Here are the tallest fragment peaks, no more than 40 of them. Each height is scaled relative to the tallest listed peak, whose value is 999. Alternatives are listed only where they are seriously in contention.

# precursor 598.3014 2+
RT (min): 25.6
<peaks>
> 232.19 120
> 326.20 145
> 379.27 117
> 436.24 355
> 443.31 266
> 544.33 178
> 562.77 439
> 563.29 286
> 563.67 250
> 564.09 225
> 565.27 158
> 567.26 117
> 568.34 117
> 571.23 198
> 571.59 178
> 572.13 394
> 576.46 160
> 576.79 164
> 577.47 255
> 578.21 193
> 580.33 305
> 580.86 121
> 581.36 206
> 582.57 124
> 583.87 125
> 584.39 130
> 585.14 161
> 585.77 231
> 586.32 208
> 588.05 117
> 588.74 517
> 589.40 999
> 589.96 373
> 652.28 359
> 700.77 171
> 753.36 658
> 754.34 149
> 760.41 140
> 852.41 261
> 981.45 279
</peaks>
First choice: no confident match

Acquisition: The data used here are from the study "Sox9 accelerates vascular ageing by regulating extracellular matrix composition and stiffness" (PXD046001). Sample from Homo sapiens. Recorded for this sample: strain: primary aortic vascular smooth muscle cells; material: decellularized extracellular matrix; genotype: Sox9 overexpression; treatment: EGFP-CMV-Sox9 adenovirus; cell state: young (early passage). Digestion enzyme: trypsin. Tandem mass spectra were obtained on Orbitrap Fusion Lumos. MS2 resolution: low (0.5 m/z tolerance).